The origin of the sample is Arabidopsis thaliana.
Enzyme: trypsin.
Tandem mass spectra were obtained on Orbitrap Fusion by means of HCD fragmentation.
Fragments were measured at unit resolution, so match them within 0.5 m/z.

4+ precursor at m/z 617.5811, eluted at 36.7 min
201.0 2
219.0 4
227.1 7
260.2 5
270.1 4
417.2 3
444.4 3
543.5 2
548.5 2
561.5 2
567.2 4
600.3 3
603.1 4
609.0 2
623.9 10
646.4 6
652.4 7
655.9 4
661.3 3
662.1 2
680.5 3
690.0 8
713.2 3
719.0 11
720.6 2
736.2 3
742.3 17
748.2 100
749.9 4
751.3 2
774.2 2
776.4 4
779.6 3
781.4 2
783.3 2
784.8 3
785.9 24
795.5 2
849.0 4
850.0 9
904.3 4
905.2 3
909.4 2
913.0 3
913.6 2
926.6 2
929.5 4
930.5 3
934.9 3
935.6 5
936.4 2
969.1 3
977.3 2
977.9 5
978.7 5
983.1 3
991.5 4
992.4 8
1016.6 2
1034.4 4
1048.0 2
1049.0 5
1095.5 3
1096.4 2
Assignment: IISSIEQKEESKGNEDHVAIIK
Reliability: 99%
Mods: none; Formula: C106H179N29O38; Theoretical neutral mass: 2466.2966 Da; Precursor mass error: -0.5 ppm; Neutral mass: 2466.295 Da
Fragment ions: {"y2": 260.2, "y4": 444.4, "y6": 680.5, "y7": 795.5, "y12²⁺": 655.9, "y15²⁺": 849.0, "y16²⁺": 913.0, "y18³⁺": 690.0, "y19³⁺": 719.0, "y20³⁺": 748.2, "y21³⁺": 785.9, "b2": 227.1, "b19²⁺": 1048.0}